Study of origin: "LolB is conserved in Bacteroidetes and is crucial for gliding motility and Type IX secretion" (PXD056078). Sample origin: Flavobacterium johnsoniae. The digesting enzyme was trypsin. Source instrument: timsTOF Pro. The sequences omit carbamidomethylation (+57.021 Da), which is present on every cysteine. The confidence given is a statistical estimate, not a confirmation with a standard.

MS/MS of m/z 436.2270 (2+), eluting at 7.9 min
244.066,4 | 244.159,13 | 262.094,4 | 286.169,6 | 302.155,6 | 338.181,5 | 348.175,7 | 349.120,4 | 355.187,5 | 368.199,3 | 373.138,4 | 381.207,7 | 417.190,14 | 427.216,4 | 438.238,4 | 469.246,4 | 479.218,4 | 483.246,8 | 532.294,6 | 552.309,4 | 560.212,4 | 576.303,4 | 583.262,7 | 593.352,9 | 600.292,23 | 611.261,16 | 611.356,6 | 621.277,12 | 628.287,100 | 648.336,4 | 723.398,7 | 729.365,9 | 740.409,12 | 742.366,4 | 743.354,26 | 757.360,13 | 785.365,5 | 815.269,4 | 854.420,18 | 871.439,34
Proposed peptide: MERPNPK
Confidence: highly likely
Close rivals: none found
PTMs: none; Formula: C36H62N12O11S; Calculated monoisotopic mass: 870.4382 Da; Error: +1.5 ppm; Bond coverage: 4 of 6; From protein: GTPase HflX (hflX, A0A1J7BV49); Residues: 53-59; Taxon: Flavobacterium johnsoniae; Order taken from the database: P4-N5, P6-K7
Fragment assignments: 417.190: b(3), 427.216: p-H2O^2, 438.238: y(4)-NH3, 600.292: a(5), 611.261: b(5)-NH3, 611.356: y(5), 628.287: b(5), 740.409: y(6)